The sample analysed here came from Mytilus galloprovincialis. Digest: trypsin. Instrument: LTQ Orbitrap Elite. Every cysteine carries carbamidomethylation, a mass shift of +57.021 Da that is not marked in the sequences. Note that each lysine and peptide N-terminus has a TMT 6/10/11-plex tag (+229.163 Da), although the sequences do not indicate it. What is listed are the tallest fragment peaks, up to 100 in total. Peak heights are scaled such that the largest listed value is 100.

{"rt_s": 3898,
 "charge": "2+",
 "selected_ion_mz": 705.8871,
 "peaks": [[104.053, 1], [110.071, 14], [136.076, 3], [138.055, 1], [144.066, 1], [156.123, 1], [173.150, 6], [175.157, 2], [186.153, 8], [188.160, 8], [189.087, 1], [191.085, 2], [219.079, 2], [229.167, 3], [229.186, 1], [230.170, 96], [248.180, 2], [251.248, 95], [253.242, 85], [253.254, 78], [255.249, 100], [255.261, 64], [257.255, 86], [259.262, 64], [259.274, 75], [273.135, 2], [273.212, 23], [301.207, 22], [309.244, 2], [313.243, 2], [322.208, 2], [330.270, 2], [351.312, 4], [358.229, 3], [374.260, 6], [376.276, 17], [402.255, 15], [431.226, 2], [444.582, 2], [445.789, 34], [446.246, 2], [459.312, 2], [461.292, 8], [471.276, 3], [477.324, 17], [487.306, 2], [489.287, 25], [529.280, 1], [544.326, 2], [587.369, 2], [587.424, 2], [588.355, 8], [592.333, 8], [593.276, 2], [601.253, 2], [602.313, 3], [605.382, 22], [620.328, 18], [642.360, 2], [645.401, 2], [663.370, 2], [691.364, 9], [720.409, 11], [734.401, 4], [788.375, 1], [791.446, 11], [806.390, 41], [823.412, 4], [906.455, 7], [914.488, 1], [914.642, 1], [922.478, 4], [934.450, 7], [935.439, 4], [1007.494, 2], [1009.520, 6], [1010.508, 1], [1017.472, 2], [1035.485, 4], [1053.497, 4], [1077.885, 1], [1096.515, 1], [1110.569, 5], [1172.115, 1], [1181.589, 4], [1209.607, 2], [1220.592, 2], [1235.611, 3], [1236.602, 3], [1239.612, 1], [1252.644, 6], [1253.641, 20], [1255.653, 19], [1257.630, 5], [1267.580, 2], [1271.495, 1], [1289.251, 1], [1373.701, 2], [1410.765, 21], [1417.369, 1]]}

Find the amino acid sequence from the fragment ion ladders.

The neutral mass is 1409.760 Da for the 2+ precursor at m/z 705.8871.

In the y series, reading runs from the C-terminus and begins at water plus a proton (19.018):
y1 376.276: +357.258 = K(+229.16)
y2 477.324: +101.048 = T
y3 605.382: +128.058 = Q
y4 720.409: +115.027 = D
y5 791.446: +71.037 = A
y7 1009.520: +218.074 = a gap (could be A + M(+15.99), or M + S, in either order)
y8 1110.569: +101.049 = T
MH+ - last y ion: 300.20 = A with the terminal +229.16

The b ladder begins at 1.007 (a proton) and is read from the N-terminus:
b1 301.207: +300.200 = A with the terminal +229.16
b2 402.255: +101.048 = T
b3 489.287: +87.032 = S
b4 620.328: +131.041 = M
b5 691.364: +71.036 = A
b6 806.390: +115.026 = D
b7 934.450: +128.060 = Q
Last b ion to MH+ minus water: 458.31 = a gap (could be K(+229.16) + T, in either order)

The match is the peptide ATSMADQTK. Its calculated mass is 1409.759 Da.

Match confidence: very strong
Fragment assignments: tag ion (230.170), b6 (806.390), b3 (489.287), a1 (273.212), b1 (301.207), y3 (605.382), p (1410.765), b4 (620.328), y1 (376.276), y2 (477.324), b2 (402.255), y5 (791.446), y4 (720.409), b5 (691.364), a4 (592.333), y3-NH3 (588.355), a3 (461.292), b7 (934.450), a7 (906.455), y7 (1009.520), a2 (374.260), y8 (1110.569), b3-H2O (471.276), b4-H2O (602.313), a5 (663.370), y3-H2O (587.369), y2-H2O (459.312), b6-H2O (788.375), M immonium (104.053)